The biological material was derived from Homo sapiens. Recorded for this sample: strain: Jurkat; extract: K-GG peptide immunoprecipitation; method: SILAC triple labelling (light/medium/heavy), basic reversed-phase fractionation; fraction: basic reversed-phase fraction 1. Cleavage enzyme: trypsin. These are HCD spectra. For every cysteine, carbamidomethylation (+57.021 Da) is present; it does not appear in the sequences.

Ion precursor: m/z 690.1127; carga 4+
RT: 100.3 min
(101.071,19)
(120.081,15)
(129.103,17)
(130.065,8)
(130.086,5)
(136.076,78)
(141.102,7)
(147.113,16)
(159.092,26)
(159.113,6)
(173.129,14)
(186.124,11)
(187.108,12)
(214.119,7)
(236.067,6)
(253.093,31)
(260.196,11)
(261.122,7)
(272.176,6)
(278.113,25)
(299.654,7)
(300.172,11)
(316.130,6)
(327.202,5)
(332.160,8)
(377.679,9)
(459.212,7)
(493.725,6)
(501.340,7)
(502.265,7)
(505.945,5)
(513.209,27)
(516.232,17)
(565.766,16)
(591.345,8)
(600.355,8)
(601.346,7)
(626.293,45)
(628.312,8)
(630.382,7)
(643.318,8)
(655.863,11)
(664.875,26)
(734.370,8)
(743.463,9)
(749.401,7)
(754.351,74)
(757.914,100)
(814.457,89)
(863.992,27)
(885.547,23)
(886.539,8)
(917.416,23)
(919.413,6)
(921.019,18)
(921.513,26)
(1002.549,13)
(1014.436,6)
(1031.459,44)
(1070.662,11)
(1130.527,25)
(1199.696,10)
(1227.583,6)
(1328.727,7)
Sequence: DHPYIQYNVLWEEGKAALEQLLK (confidence 99%)
Mods: none
Calculated monoisotopic mass: 2756.4174 Da
Mass error: +1.6 ppm
Explained intensity: 87%
Backbone bonds with an ion: 17 of 22
Source protein: Symplekin (SYMPK, Q92797)
Protein's organism: Homo sapiens
Observed mass: 2756.422 Da
Order not fixed by the main ion series: D1-H2, P3-Y4, G14-K15, Q20-L21
Ion assignments:
147.113 y1
260.196 y2
501.340 y4
630.382 y5
743.463 y6
885.547 y8
1070.662 y10
1199.696 y11
600.355 y11^2
664.875 y12^2
757.914 y13^2
814.457 y14^2
863.992 y15^2
921.019 y16^2
1002.549 y17^2
253.093 b2
513.209 b4
626.293 b5
754.351 b6
377.679 b6^2
917.416 b7
459.212 b7^2
1031.459 b8
516.232 b8^2
1130.527 b9
565.766 b9^2
129.103 y1-18
130.086 y1-17
591.345 y11-18^2
655.863 y12-18^2
749.401 y13-17^2
1014.436 b8-17
186.124 GK internal
214.119 NV internal
261.122 PY internal
272.176 LW-28 internal
278.113 YN internal
300.172 LW internal
316.130 WE internal
327.202 NVL internal
502.265 PYIQ internal
101.071 immonium Q
136.076 immonium Y
159.092 immonium W
921.513 y16^2 M+1